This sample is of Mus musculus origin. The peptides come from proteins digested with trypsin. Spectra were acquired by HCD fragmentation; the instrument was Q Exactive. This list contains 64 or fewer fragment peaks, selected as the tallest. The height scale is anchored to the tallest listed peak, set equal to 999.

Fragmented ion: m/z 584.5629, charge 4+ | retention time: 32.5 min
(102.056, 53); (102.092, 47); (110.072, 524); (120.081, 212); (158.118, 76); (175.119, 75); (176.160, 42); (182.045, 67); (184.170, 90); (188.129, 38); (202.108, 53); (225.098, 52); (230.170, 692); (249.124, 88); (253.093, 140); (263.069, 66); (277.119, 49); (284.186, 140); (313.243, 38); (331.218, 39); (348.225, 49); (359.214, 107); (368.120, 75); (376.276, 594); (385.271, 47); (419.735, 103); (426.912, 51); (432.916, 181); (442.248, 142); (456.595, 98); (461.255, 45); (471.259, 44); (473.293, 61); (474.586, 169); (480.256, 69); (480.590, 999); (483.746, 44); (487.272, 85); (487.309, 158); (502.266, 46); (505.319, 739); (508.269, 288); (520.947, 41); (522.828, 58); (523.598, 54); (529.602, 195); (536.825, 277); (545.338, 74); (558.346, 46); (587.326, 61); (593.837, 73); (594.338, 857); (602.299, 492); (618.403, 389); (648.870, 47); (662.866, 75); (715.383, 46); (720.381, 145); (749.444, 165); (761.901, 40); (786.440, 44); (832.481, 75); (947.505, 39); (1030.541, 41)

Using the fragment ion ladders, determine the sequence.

The precursor is at m/z 584.5629, its charge is 4+, and its neutral mass is 2334.222 Da.

Take water plus a proton (19.018) as the start and read the y series from the C-terminus:
y1 376.276: +357.258 = K(+229.16)
y2 505.319: +129.043 = E
y3 618.403: +113.084 = L/I
y4 749.444: +131.041 = M
Step from the final y ion to the whole peptide (MH+): 1585.79 = an unread stretch

b-ion series, N-terminus onward, starting at 1.007 (a proton):
b1 359.214: +358.207 = E with the terminal +229.16
b2 487.272: +128.058 = Q
b3 602.299: +115.027 = D
b4 715.383: +113.084 = L/I

The complement of y 749.444 lies 871.41 from b 715.383: an unread stretch

Together the steps give [TMT6plex]-EQDL<871.41>MLEK[TMT6plex], with each open stretch written as its mass. Leu and Ile weigh the same, so both are written L.

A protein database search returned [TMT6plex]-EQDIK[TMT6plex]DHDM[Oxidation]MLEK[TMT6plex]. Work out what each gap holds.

871.41 = K[TMT6plex]DHDM[Oxidation] (calculated 871.406)
Total: 2334.217 Da calculated, 2334.222 Da from the precursor.

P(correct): 0.95
Marked peaks: 480.590 = b8+++; 594.338 = b6++; 505.319 = y2; 230.170 = intact tag; 376.276 = y1; 110.072 = imm H; 602.299 = b3; 618.403 = y3; 536.825 = b5++; 529.602 = b9+++; 749.444 = y4; 487.309 = y2-H2O; 720.381 = b8++; 442.248 = b7+++; 253.093 = int DH; 359.214 = b1; 487.272 = b2; 662.866 = b7++; 832.481 = y5-CH4SO; 368.120 = int DHD; 263.069 = int DM[Oxidation]; 473.293 = int K[TMT6plex]D; 102.056 = imm E; 225.098 = int DH-CO; 715.383 = b4; 947.505 = y6-CH4SO; 331.218 = a1